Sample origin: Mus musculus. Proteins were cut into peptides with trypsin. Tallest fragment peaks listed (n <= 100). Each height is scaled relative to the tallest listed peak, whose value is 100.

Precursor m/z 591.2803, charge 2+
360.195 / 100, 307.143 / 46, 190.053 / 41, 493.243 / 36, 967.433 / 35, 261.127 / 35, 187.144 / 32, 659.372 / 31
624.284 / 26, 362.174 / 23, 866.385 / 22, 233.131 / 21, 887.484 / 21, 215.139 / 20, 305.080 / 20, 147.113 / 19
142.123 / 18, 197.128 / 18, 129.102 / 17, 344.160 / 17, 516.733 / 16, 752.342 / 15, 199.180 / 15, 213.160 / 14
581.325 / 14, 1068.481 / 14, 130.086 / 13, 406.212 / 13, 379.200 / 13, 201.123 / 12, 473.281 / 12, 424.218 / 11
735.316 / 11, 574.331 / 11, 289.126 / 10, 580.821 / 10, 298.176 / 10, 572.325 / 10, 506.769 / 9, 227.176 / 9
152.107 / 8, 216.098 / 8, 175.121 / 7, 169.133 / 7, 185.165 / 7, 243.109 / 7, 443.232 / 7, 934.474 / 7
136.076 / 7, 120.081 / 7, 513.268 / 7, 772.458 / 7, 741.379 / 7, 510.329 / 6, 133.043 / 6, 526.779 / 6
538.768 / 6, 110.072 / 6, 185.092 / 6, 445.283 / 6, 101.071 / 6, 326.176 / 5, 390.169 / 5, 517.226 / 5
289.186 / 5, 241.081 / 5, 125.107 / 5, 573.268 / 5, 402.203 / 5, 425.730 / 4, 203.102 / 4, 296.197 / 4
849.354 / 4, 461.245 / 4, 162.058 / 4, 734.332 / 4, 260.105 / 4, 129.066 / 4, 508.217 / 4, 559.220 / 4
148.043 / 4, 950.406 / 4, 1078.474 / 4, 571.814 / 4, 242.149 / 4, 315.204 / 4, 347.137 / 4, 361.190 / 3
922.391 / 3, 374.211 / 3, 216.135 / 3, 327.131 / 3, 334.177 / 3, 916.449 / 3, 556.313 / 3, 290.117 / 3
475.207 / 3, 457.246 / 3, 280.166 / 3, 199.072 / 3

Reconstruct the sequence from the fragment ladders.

At charge 2+, a precursor m/z of 591.2803 gives a neutral mass of 1180.546 Da.

y series, read from the C-terminus, beginning at water plus a proton (19.018):
y1 147.113: +128.095 = K
y2 307.143: +160.030 = C(+57.02)
y3 406.212: +99.069 = V
y4 493.243: +87.031 = S
y5 624.284: +131.041 = M
y6 752.342: +128.058 = Q
y7 866.385: +114.043 = N
y8 967.433: +101.048 = T
y9 1068.481: +101.048 = T
Taking the last y ion from MH+ leaves 113.07 = L/I

The matched sequence, LTTNQMSVC[Carbamidomethyl]K, has a theoretical mass of 1180.558 Da. Telling L from I takes more than these masses.

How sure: 90%
Peak labels:
147.113: y1+
307.143: y2+
406.212: y3+
493.243: y4+
624.284: y5+
752.342: y6+
866.385: y7+
967.433: y8+
1068.481: y9+
215.139: b2+
129.102: y1-H2O+
130.086: y1-NH3+
290.117: y2-NH3+
734.332: y6-H2O+
735.316: y6-NH3+
849.354: y7-NH3+
950.406: y8-NH3+
197.128: b2-H2O+
298.176: b3-H2O+
187.144: a2+
347.137: int(QMS)
101.071: immonium Q
133.043: immonium C(cam)